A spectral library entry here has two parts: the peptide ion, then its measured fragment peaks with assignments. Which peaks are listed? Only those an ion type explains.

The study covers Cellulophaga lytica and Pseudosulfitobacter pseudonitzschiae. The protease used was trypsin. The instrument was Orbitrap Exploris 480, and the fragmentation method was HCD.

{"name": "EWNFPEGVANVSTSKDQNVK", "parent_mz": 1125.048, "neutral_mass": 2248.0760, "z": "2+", "peak_list": [[288.134,12,"a2"],[298.118,33,"b2-H2O"],[316.129,45,"b2"],[360.224,11,"y3"],[383.193,14,"internal PEGV"],[412.162,89,"b3-H2O"],[430.172,94,"b3"],[454.231,10,"internal PEGVA"],[488.285,21,"y4"],[549.246,22,"a4"],[559.230,19,"b4-H2O"],[577.241,32,"b4"],[603.310,16,"y5"],[731.407,10,"y6"],[818.438,18,"y7"],[828.419,15,"y16-NH3++"],[836.930,100,"y16++"],[910.466,40,"y17++"],[919.482,16,"y8"],[967.487,21,"y18++"],[1006.517,58,"y9"],[1105.586,20,"y10"],[1116.542,77,"precursor-NH3++"],[1219.627,33,"y11"],[1290.665,61,"y12"],[1389.741,10,"y13"],[1446.756,26,"y14"],[1575.796,10,"y15"],[1655.815,10,"y16-NH3"],[1672.859,78,"y16"]]}
Assignment confidence: 99%

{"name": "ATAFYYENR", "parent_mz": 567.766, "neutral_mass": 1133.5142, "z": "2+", "peak_list": [[120.081,24,"immonium F"],[136.076,16,"immonium Y"],[145.097,23,"a2"],[155.081,33,"b2-H2O"],[173.092,20,"b2"],[175.119,8,"y1"],[191.118,16,"internal AF-CO"],[219.113,6,"internal AF"],[226.119,42,"b3-H2O"],[244.129,5,"b3"],[272.135,3,"y2-NH3"],[283.144,7,"internal FY-CO"],[289.162,15,"y2"],[311.138,4,"internal FY"],[320.160,3,"internal TAF"],[363.204,7,"a4"],[372.668,3,"y5++"],[382.176,3,"internal AFY"],[391.199,3,"b4"],[418.205,13,"y3"],[446.204,3,"y6++"],[564.240,4,"y4-NH3"],[581.268,62,"y4"],[727.300,4,"y5-NH3"],[744.331,100,"y5"],[891.400,67,"y6"],[962.437,61,"y7"],[1063.488,3,"y8"]]}
Assignment confidence: 99%

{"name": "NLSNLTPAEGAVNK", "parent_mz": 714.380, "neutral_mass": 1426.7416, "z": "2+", "peak_list": [[129.102,43,"y1-H2O"],[147.113,23,"y1"],[200.139,58,"a2"],[228.134,39,"b2"],[261.157,11,"y2"],[315.165,12,"b3"],[431.261,11,"y4"],[525.265,12,"b5-NH3"],[542.296,14,"b5"],[626.311,11,"b6-NH3"],[785.416,100,"y8"],[886.466,57,"y9"],[999.550,19,"y10"],[1113.599,16,"y11"],[1200.626,44,"y12"]]}
Assignment confidence: 99%

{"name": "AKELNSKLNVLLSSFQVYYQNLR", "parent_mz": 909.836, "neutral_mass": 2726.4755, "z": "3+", "peak_list": [[120.081,21,"immonium F"],[136.076,28,"immonium Y"],[200.139,19,"b2"],[402.245,14,"y3"],[530.309,23,"y4"],[605.863,18,"b11++"],[662.403,18,"b12++"],[693.374,42,"y5"],[856.433,100,"y6"],[955.498,58,"y7"],[1083.551,56,"y8"],[1097.640,15,"b10"],[1230.625,27,"y9"],[1317.672,22,"y10"],[1404.681,41,"y11"],[1517.789,19,"y12"]]}
Assignment confidence: 98%

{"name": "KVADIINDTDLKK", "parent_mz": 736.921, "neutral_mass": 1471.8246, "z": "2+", "peak_list": [[129.102,100,"y1-H2O"],[147.113,14,"y1"],[228.170,9,"b2"],[275.208,15,"y2"],[343.161,14,"internal IND"],[388.292,14,"y3"],[604.366,15,"y5"],[623.336,15,"y11++"],[640.397,10,"b6"],[672.874,11,"y12++"],[719.389,20,"y6"],[833.437,22,"y7"],[869.479,9,"b8"],[946.522,33,"y8"],[1059.606,18,"y9"],[1085.549,23,"b10"],[1174.631,19,"y10"],[1198.633,19,"b11"],[1245.671,58,"y11"],[1344.740,17,"y12"]]}
Assignment confidence: 99%